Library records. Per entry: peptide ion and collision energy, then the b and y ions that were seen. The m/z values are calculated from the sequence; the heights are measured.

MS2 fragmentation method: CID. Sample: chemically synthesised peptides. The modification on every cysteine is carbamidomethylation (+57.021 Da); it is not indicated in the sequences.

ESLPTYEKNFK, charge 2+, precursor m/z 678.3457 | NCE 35
217.082;15 = b2,
294.181;40 = y2,
330.166;13 = b3,
408.224;58 = y3,
414.716;10 = y6++,
427.219;5 = b4,
465.240;10 = y7++,
513.766;999 = y8++,
528.266;6 = b5,
536.319;104 = y4,
570.308;254 = y9++,
605.293;27 = b10++,
613.824;128 = y10++,
665.362;80 = y5,
691.330;5 = b6,
820.372;16 = b7,
828.425;123 = y6,
929.473;94 = y7,
948.467;6 = b8,
1026.526;720 = y8,
1062.510;14 = b9,
1139.609;15 = y9,
1209.579;50 = b10,
1226.642;3 = y10

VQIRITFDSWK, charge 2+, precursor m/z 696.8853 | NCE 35
228.134;25 = b2,
333.192;71 = y2,
341.218;7 = b3,
356.229;19 = b6++,
392.187;7 = y6++,
420.224;435 = y3,
448.729;7 = y7++,
487.277;21 = b8++,
497.319;58 = b4,
530.793;48 = b9++,
535.251;73 = y4,
583.322;90 = y9++,
610.404;116 = b5,
623.833;47 = b10++,
647.351;88 = y10++,
682.320;96 = y5,
711.451;56 = b6,
783.367;64 = y6,
858.520;102 = b7,
896.451;54 = y7,
973.547;999 = b8,
1052.552;31 = y8,
1060.579;340 = b9,
1165.636;36 = y9,
1246.658;341 = b10,
1293.695;1 = y10

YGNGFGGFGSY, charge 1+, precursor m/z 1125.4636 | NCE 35
326.135;14 = y3,
335.135;20 = b3,
392.156;97 = b4,
473.203;219 = y4,
530.225;94 = y5,
539.225;126 = b5,
587.246;758 = y6,
596.246;260 = b6,
653.268;196 = b7,
734.314;434 = y7,
791.336;756 = y8,
800.336;353 = b8,
857.358;199 = b9,
905.379;655 = y9,
944.390;999 = b10,
962.400;625 = y10

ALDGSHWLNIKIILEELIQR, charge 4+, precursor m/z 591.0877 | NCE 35
175.119;8 = y1,
185.128;75 = b2,
208.634;17 = y3++,
265.176;46 = y4++,
291.138;6 = b6++,
300.155;18 = b3,
303.178;166 = y2,
329.698;15 = y5++,
357.177;9 = b4,
384.177;4 = b7++,
416.262;390 = y3,
440.719;34 = b8++,
444.209;22 = b5,
450.761;11 = y7++,
487.945;22 = b13+++,
497.741;22 = b9++,
507.303;10 = y8++,
529.346;121 = y4,
554.283;22 = b10++,
563.845;53 = y9++,
568.654;175 = b15+++,
611.668;43 = b16+++,
618.330;19 = b11++,
627.893;22 = y10++,
640.047;16 = y15+++,
649.363;90 = b17+++,
658.388;128 = y5,
688.065;74 = y17+++,
726.407;999 = y18+++,
767.347;2 = b7,
787.431;142 = y6,
787.956;142 = b14++,
797.998;10 = y13++,
852.478;114 = b15++,
880.431;24 = b8,
900.515;7 = y7,
916.999;443 = b16++,
973.541;188 = b17++,
994.474;6 = b9,
1003.083;17 = y16++,
1013.599;2 = y8,
1030.083;14 = b18++,
1107.558;25 = b10,
1254.778;3 = y10

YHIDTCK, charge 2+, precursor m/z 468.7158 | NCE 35
147.113;13 = y1,
262.113;5 = y4++,
265.124;1 = b4++,
301.130;834 = b2,
307.143;16 = y2,
387.184;444 = y6++,
408.191;193 = y3,
414.214;182 = b3,
523.218;216 = y4,
529.241;129 = b4,
630.288;8 = b5,
636.302;999 = y5,
773.361;29 = y6,
790.319;43 = b6

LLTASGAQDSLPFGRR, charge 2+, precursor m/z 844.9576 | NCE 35
328.223;25 = b3,
331.220;16 = y2,
388.242;20 = y3,
399.260;24 = b4,
474.257;19 = y8++,
486.292;23 = b5,
535.310;19 = y4,
538.286;14 = y9++,
543.314;22 = b6,
573.804;43 = y10++,
602.315;72 = y11++,
614.351;86 = b7,
632.363;113 = y5,
645.831;62 = y12++,
681.350;80 = y13++,
731.873;157 = y14++,
742.409;51 = b8,
745.447;87 = y6,
757.902;42 = b15++,
788.416;47 = y15++,
832.479;999 = y7,
857.436;155 = b9,
944.468;27 = b10,
947.506;57 = y8,
1057.552;46 = b11,
1075.564;21 = y9,
1146.601;23 = y10,
1154.605;3 = b12,
1203.623;20 = y11,
1290.655;23 = y12,
1301.674;26 = b13,
1358.695;4 = b14,
1361.692;9 = y13,
1462.740;9 = y14,
1514.796;150 = b15

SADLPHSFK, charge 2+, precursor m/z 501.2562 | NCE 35
147.113;5 = y1,
159.076;86 = b2,
259.640;12 = y4++,
274.103;491 = b3,
294.181;27 = y2,
308.166;36 = y5++,
311.153;1 = b6++,
364.708;64 = y6++,
381.213;127 = y3,
387.187;114 = b4,
422.222;311 = y7++,
428.203;3 = b8++,
457.740;94 = y8++,
484.240;21 = b5,
518.272;42 = y4,
615.325;999 = y5,
621.299;85 = b6,
708.331;35 = b7,
728.409;203 = y6,
843.436;406 = y7,
855.400;49 = b8,
914.473;6 = y8

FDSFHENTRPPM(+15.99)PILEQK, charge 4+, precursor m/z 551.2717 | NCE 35
259.153;7 = y4++,
263.103;85 = b2,
275.171;34 = y2,
317.635;6 = b5++,
350.135;15 = b3,
364.221;44 = y6++,
378.837;8 = b9+++,
382.156;11 = b6++,
404.214;21 = y3,
411.188;9 = b10+++,
439.177;18 = b7++,
442.580;25 = y11+++,
443.539;21 = b11+++,
489.701;35 = b8++,
492.551;146 = b12+++,
497.203;24 = b4,
517.298;131 = y4,
523.608;94 = y13+++,
562.596;25 = b14+++,
567.752;11 = b9++,
600.291;29 = b15+++,
612.842;33 = y10++,
616.278;24 = b10++,
618.317;110 = y15+++,
630.382;25 = y5,
634.262;104 = b5,
647.328;490 = y16+++,
663.366;57 = y11++,
664.805;51 = b11++,
685.991;999 = b17+++,
720.387;210 = y12++,
727.435;117 = y6,
738.322;145 = b12++,
763.305;20 = b6,
784.909;44 = y13++,
843.391;35 = b14++,
853.438;8 = y14++,
874.470;34 = y7,
877.348;5 = b7,
899.933;33 = b15++,
964.454;9 = b16++,
970.488;5 = y16++,
971.523;3 = y8,
978.395;1 = b8,
1068.576;1 = y9,
1134.496;1 = b9,
1224.677;1 = y10